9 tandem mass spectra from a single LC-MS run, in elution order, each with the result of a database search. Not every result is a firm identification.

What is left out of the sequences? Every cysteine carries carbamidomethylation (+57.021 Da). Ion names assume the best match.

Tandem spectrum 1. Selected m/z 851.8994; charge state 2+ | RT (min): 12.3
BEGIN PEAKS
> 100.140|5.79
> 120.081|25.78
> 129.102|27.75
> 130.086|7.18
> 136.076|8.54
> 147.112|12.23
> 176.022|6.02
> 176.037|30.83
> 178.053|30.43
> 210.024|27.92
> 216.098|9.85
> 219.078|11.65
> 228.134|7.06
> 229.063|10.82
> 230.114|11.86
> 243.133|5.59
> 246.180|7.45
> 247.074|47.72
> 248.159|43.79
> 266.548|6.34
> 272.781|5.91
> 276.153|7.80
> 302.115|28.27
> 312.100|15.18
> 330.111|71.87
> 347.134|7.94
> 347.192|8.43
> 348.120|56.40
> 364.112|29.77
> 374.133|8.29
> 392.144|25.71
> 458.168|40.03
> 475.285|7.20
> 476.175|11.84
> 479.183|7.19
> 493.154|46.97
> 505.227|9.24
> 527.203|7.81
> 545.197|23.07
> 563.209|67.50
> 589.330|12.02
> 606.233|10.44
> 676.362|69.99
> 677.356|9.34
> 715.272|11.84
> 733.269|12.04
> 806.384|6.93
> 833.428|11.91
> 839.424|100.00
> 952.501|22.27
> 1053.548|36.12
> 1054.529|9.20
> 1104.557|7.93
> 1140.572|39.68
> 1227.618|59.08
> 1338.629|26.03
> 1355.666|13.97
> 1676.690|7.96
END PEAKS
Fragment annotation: 129.10 y1-H2O | 130.09 y1-NH3 | 136.08 imm(Y) | 147.11 y1 | 176.04 b1 | 216.10 QS internal | 219.08 a2 | 228.13 NI internal | 229.06 b2-H2O | 230.11 TQ internal | 247.07 b2 | 248.16 y2 | 330.11 b3-H2O | 348.12 b3 | 458.17 b4-H2O | 475.29 y4 | 476.18 b4 | 479.18 YSNN internal | 545.20 b5-H2O | 563.21 b5 | 589.33 y5 | 676.36 y6 | 733.27 b7-H2O | 839.42 y7 | 952.50 y8 | 1053.55 y9 | 1140.57 y10 | 1227.62 y11 | 1338.63 y12-NH3 | 1355.67 y12
What it could be: {"(fo)-M(ox)ATQSSTLYSNNITK": "high"}
Modifications: formylation on the N-terminus and oxidation on M1; Intensity explained: 70%; Bond coverage: 13 of 14; Source protein: NAD(P) transhydrogenase, mitochondrial (DDB_G0269046, Q55F30); Residues whose order the peaks leave open: N12-I13

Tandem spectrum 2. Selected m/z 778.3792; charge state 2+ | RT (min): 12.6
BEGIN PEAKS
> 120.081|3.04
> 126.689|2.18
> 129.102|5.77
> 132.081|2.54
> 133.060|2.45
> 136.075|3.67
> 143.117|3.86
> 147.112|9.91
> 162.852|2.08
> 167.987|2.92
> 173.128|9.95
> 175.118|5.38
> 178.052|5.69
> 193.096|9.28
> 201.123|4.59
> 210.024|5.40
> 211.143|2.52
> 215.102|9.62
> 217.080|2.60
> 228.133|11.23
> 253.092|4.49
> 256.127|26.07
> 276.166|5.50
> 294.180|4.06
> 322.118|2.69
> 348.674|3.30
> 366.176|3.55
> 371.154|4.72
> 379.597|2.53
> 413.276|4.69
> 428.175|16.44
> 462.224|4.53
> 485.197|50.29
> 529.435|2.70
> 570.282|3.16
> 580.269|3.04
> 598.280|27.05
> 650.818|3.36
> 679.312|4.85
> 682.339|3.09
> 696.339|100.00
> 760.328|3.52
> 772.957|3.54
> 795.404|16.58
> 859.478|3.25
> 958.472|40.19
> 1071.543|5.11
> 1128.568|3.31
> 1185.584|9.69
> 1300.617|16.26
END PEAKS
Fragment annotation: 136.08 imm(Y) | 175.12 y1 | 215.10 VD internal | 228.13 a3 | 256.13 b3 | 276.17 y2 | 371.15 b4 | 428.18 b5 | 462.22 y4 | 485.20 b6 | 570.28 a7 | 580.27 b7-H2O | 598.28 b7 | 650.82 y12²⁺ | 679.31 y6-NH3 | 696.34 y6 | 795.40 y7 | 958.47 y8 | 1071.54 y9 | 1128.57 y10 | 1185.58 y11 | 1300.62 y12
What it could be: {"(fo)-GAVDGGIYVPHGETR": "high"}
Modifications: formylation on the N-terminus; Intensity explained: 76%; Bond coverage: 10 of 14; Source protein: Large ribosomal subunit protein uL18 (rpl5, Q54XX3); Residues whose order the peaks leave open: G1-V3, P10-H11, G12-E13

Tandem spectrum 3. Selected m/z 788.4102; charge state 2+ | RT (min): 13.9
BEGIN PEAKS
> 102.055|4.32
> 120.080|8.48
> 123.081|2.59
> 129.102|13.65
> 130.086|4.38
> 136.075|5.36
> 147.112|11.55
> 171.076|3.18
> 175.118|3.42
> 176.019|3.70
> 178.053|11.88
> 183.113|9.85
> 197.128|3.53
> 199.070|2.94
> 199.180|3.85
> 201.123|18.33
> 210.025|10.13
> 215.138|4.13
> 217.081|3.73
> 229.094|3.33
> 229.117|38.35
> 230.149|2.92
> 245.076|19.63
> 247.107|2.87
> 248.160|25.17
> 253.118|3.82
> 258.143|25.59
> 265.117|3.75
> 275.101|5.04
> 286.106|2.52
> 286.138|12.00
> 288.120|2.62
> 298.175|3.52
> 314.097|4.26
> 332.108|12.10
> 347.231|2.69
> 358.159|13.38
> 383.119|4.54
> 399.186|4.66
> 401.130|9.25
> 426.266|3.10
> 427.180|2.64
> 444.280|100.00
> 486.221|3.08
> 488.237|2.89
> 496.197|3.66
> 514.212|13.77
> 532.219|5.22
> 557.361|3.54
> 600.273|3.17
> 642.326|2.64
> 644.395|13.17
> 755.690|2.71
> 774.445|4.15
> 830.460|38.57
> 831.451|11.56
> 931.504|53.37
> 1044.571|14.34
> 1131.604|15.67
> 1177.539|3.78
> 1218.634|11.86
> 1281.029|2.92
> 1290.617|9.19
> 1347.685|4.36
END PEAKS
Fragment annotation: 102.06 imm(E) | 129.10 y1-H2O | 130.09 y1-NH3 | 147.11 y1 | 197.13 PV internal | 199.07 Q(deam)S-H2O internal | 201.12 a2 | 215.14 LT internal | 217.08 Q(deam)S internal | 229.12 b2 | 230.15 y2-H2O | 245.08 DQ(deam) internal | 248.16 y2 | 288.12 TGE internal | 298.18 SLP internal | 314.10 DQ(deam)S-H2O internal | 332.11 DQ(deam)S internal | 347.23 y3 | 358.16 b3 | 426.27 y4-H2O | 427.18 b4-H2O | 444.28 y4 | 514.21 b5-H2O | 532.22 b5 | 557.36 y5 | 644.40 y6 | 830.46 y8 | 931.50 y9 | 1044.57 y10 | 1131.60 y11 | 1218.63 y12 | 1347.69 y13
What it could be: {"IDQ(deam)SSLTGESLPVTK": "very high"}
Modifications: deamidation on Q3; Intensity explained: 71%; Bond coverage: 12 of 14; Source protein: Probable plasma membrane ATPase (patB, P54679); Residues whose order the peaks leave open: I1-D2, G8-E9

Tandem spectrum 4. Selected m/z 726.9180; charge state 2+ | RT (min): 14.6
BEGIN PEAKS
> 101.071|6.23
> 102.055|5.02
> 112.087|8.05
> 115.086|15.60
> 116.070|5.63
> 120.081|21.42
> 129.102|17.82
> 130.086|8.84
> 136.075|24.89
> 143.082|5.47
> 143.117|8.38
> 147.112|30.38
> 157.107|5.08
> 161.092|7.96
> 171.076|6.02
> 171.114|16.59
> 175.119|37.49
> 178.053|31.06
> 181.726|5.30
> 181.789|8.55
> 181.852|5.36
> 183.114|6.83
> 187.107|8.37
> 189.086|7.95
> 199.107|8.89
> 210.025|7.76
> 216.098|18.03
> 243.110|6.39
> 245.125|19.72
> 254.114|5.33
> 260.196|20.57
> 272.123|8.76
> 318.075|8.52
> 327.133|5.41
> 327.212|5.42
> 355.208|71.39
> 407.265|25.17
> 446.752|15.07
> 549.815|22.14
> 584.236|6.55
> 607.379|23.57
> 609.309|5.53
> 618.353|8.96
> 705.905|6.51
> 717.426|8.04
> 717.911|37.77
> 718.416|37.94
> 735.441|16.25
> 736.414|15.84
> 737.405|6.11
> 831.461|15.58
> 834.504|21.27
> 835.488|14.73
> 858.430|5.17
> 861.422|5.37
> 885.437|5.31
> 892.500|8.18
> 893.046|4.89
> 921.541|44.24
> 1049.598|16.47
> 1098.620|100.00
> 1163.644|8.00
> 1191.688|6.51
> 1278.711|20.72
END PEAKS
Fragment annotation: 112.09 imm(R-NH3) | 157.11 y1-H2O | 171.11 a2 | 175.12 y1 | 187.11 SV internal | 199.11 b2 | 245.13 y2-NH3 | 327.21 a3 | 355.21 b3 | 446.75 b9²⁺ | 549.82 y11²⁺ | 618.35 y6 | 717.43 y7 | 717.91 prec-H2O²⁺ | 718.42 prec-NH3²⁺ | 736.41 b7 | 831.46 y8 | 835.49 b8 | 892.50 b9 | 1098.62 y11 | 1191.69 b12 | 1278.71 b13
What it could be: {"(fo)-GIRPAVNVGLSVSR": "moderate"}

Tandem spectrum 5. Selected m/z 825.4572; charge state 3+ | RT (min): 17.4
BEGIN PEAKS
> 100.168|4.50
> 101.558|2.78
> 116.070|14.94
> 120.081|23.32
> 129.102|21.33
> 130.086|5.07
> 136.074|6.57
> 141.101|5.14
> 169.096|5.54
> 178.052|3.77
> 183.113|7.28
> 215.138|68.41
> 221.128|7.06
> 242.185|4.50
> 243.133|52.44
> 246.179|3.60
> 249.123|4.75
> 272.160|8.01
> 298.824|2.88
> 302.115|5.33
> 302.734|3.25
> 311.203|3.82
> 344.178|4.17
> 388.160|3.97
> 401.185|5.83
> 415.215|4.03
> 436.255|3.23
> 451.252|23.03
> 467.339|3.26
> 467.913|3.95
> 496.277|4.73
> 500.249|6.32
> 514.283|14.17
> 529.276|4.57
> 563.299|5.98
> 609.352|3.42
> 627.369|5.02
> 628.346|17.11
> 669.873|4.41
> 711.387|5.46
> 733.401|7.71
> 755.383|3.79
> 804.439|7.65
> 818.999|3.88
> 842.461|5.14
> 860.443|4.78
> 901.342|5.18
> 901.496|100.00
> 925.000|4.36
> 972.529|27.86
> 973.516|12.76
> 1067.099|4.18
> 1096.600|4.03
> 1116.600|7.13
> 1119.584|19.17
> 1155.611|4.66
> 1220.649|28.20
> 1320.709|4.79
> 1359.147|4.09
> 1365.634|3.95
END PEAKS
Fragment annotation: 120.08 imm(F) | 129.10 y1-H2O | 130.09 y1-NH3 | 141.10 AP-CO internal | 169.10 AP internal | 215.14 a2 | 221.13 TF-CO internal | 242.19 IK internal | 243.13 b2 | 246.18 y2 | 249.12 TF internal | 272.16 TGI internal | 302.12 PGM(ox) internal | 344.18 b3 | 401.19 PGM(ox)V internal | 415.22 E(me)TGI internal | 451.25 y9²⁺ | 496.28 b5-H2O | 500.25 PGM(ox)VV internal | 514.28 b5 | 563.30 y5 | 609.35 b6-H2O | 627.37 b6 | 669.87 b13-NH3²⁺ | 733.40 y7 | 804.44 y8 | 860.44 y17²⁺ | 901.50 y9 | 972.53 y10 | 1116.60 y22²⁺ | 1119.58 y11 | 1155.61 b23-H2O²⁺ | 1220.65 y12
What it could be: {"VE(me)TGIIKPGM(ox)VVTFAPAGLSTEVK": "high"}
Modifications: methylation on E2 and oxidation on M10; Intensity explained: 77%; Bond coverage: 13 of 23; Residues whose order the peaks leave open: V1-E2, G4-I5, P8-V12, G18-L19, S20-E22, V23-K24

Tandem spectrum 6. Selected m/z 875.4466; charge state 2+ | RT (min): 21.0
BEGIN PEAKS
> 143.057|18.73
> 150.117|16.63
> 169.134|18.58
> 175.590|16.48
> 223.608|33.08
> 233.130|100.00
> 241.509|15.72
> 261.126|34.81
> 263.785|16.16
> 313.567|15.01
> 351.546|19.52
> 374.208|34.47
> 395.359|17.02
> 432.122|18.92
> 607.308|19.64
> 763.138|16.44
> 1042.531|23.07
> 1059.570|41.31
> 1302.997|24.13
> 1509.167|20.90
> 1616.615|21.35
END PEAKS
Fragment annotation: 233.13 a2 | 261.13 b2 | 374.21 b3 | 607.31 y6 | 1059.57 y10
What it could be: {"M(ox)LLDSNPLLEAFGNAK selected as M+1": "low"}

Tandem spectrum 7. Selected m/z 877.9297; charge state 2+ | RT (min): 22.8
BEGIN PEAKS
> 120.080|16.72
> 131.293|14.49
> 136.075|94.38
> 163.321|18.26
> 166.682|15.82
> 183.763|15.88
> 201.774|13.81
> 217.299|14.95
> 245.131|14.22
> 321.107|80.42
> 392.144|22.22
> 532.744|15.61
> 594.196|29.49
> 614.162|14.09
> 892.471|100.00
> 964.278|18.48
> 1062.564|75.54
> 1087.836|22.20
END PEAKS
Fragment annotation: 120.08 imm(F) | 136.08 imm(Y) | 321.11 b2 | 392.14 b3 | 594.20 b5 | 892.47 y8 | 1062.56 y10
What it could be: {"(fo)-EYADSVGIPFLETSAK": "low"}

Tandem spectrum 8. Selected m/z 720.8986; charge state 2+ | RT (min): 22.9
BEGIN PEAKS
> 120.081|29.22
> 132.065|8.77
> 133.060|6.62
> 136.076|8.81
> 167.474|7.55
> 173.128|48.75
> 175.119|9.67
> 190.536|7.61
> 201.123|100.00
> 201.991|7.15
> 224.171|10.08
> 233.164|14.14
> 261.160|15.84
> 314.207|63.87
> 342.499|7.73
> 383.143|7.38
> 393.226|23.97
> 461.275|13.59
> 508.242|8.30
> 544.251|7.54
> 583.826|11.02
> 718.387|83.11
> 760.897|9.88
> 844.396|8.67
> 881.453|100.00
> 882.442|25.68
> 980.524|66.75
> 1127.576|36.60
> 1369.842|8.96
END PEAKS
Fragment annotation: 120.08 imm(F) | 136.08 imm(Y) | 173.13 a2 | 175.12 y1 | 201.12 b2 | 233.16 LF-CO internal | 261.16 LF internal | 314.21 b3 | 393.23 y3 | 461.28 b4 | 508.24 y4 | 718.39 y6 | 881.45 y7 | 980.52 y8 | 1127.58 y9
What it could be: {"SLLFVYPLDFAR": "very high"}
Modifications: none; Intensity explained: 82%; Bond coverage: 8 of 11; Source protein: Mitochondrial substrate carrier family protein ancA (ancA, O97470); Termini: one end was not made by the enzyme; Residues whose order the peaks leave open: S1-L2, P7-L8, F10-A11

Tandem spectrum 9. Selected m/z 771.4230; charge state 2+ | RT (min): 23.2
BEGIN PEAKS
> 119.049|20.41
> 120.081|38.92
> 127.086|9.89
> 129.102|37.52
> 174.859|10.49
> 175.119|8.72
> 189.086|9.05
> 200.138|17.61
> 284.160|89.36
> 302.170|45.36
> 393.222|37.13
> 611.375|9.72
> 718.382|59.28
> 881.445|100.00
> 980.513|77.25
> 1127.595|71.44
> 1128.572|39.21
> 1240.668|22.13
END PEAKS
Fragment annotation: 120.08 imm(F) | 175.12 y1 | 189.09 b2 | 284.16 b3-H2O | 302.17 b3 | 393.22 y3 | 718.38 y6 | 881.45 y7 | 980.51 y8 | 1127.60 y9 | 1240.67 y10
What it could be: {"TSLLFVYPLDFAR": "very high"}
Modifications: none; Intensity explained: 79%; Bond coverage: 8 of 12; Source protein: Mitochondrial substrate carrier family protein ancA (ancA, O97470); Termini: one end was not made by the enzyme; Residues whose order the peaks leave open: T1-S2, P8-D10, F11-A12

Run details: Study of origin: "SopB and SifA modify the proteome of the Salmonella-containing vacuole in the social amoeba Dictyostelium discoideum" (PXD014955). The study covers Dictyostelium discoideum and Salmonella enterica subsp. enterica serovar Typhimurium str. 14028S. Sample details: fraction: gel slice 1. Digestion enzyme: trypsin. Run on Q Exactive, fragmented with HCD.